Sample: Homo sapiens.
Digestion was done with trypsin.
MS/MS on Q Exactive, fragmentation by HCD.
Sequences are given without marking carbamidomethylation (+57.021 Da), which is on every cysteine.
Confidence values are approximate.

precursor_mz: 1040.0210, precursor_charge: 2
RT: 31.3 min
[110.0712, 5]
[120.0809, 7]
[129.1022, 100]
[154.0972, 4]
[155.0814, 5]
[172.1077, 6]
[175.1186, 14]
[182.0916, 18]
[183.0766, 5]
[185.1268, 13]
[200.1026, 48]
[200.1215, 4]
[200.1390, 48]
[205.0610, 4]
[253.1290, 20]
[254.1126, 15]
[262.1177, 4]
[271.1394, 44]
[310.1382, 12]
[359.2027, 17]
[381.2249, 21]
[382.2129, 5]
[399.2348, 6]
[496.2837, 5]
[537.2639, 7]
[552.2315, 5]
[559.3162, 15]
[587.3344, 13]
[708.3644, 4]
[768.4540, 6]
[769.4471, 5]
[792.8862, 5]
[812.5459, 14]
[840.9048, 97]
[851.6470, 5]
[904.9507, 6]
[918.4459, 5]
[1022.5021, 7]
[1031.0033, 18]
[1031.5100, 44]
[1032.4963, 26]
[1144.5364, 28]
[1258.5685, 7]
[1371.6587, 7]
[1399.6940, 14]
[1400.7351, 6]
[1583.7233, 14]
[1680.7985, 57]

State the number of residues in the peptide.
19 residues.

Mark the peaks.
172.1077 a2; 175.1186 y1; 182.0916 b2-H2O; 183.0766 b2-NH3; 200.1026 b2; 200.1390 internal AK; 253.1290 b3-H2O; 254.1126 b3-NH3; 271.1394 b3; 310.1382 internal PPD; 359.2027 y3; 381.2249 b4-H2O; 382.2129 b4-NH3; 399.2348 b4; 496.2837 b5; 537.2639 internal PPDLN; 559.3162 y5; 708.3644 b7; 840.9048 y15++; 904.9507 y16++; 918.4459 y8; 1031.0033 precursor-H2O++; 1031.5100 precursor-NH3++; 1144.5364 y10; 1258.5685 y11; 1371.6587 y12; 1583.7233 y14; 1680.7985 y15

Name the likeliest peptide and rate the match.
QAAKPPDLNPETEESIPSR, 0.99

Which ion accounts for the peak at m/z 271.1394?
Identity of m/z 271.1394: b3 - the first 3 residues (QAA), charge 1+.